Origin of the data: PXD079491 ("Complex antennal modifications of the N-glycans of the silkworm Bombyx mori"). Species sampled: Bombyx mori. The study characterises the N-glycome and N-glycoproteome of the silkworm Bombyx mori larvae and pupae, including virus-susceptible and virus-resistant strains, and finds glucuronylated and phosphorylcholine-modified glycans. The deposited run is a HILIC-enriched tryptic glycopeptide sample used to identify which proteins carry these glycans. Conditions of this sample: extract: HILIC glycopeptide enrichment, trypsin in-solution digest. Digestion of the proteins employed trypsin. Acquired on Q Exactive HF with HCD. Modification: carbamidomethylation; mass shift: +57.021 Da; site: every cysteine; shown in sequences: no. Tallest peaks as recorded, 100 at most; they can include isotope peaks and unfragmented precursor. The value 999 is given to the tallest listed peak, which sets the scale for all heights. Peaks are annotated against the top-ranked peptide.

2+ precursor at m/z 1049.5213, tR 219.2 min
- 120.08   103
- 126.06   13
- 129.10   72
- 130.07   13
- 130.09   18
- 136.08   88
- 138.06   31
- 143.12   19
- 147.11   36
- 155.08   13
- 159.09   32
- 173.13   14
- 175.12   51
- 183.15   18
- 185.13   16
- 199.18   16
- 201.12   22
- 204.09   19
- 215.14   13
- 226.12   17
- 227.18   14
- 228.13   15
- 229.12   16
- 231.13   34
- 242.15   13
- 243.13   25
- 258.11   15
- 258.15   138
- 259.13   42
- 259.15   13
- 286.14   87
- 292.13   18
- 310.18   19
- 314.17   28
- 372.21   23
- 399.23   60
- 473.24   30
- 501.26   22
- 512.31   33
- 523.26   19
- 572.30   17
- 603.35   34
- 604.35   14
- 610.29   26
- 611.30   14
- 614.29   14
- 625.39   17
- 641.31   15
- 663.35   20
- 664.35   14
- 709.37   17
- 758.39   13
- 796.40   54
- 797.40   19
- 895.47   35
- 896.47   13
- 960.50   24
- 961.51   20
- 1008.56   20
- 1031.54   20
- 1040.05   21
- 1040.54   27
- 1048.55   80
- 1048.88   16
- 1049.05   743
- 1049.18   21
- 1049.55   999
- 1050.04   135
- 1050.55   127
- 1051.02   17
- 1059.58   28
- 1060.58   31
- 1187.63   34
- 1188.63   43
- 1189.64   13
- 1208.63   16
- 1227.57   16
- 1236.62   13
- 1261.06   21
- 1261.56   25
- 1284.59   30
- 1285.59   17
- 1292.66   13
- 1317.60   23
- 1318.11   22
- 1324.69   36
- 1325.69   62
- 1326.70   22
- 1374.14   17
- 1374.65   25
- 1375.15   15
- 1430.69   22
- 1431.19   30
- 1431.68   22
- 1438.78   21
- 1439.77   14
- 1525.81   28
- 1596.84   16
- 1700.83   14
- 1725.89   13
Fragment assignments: 175.12 = y(1)+ +R, 1700.83 = y(15)+, 1317.60 = b(14)+, 228.13 = a(3)+, 120.08 = imm F, 136.08 = imm Y
Call: TGPAAADEADALAYFAQLFR
Match confidence: 90%
Runners-up: -
Mods: none; Elemental formula: C95H140N24O30; Calculated monoisotopic mass: 2097.0167 Da; Error: +5.4 ppm; Matched intensity: 6%; Bonds covered: 3 of 19; Protein: Fatty acid synthase (A0A8R2R2F9); Order not fixed by the main ion series: T1-A5, A6-Y14, F15-F19